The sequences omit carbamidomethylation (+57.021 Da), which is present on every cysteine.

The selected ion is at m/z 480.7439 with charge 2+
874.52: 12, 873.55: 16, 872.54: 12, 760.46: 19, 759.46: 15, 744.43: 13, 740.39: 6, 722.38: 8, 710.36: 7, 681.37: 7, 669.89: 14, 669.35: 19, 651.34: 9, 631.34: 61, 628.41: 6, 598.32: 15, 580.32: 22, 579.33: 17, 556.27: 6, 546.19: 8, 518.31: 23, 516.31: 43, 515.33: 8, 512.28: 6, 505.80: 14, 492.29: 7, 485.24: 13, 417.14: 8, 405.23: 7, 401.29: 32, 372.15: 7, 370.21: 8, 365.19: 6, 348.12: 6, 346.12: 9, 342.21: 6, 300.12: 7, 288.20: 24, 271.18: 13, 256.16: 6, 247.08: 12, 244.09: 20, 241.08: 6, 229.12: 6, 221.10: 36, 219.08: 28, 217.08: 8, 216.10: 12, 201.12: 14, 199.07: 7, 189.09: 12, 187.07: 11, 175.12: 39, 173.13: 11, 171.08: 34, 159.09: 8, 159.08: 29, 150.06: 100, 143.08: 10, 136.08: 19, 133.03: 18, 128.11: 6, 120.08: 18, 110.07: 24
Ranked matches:
1) DAGAGLLAAAM | confident, 99%
Mods: none | Calculated mass: 959.4746 Da | Error: -1.4 ppm | Bonds covered: 8 of 10 | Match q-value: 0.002 | Source protein: Dolichyl-diphosphooligosaccharide--protein glycosyltransferase subunit STT3A (Stt3a, A0A8I6AND0) | Location: 188-198 | Precursor neutral mass: 959.473 Da
Interpreted peaks:
mz,ion
150.06,y1+
221.10,y2+
159.08,a2+
244.09,b3+
669.35,b8+
598.32,b7+
485.24,b6+
216.10,a3+
187.07,b2+
651.34,b8-H2O+
722.38,b9-H2O+
372.15,b5+
256.16,internal-LAA
740.39,b9+

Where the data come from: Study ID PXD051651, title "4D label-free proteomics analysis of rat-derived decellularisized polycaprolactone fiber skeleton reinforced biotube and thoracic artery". Sample organism: Rattus norvegicus. Sample details: material: decellularized polycaprolactone fiber reinforced biotube. The digestion used trypsin. Instrument: Orbitrap Fusion, HCD.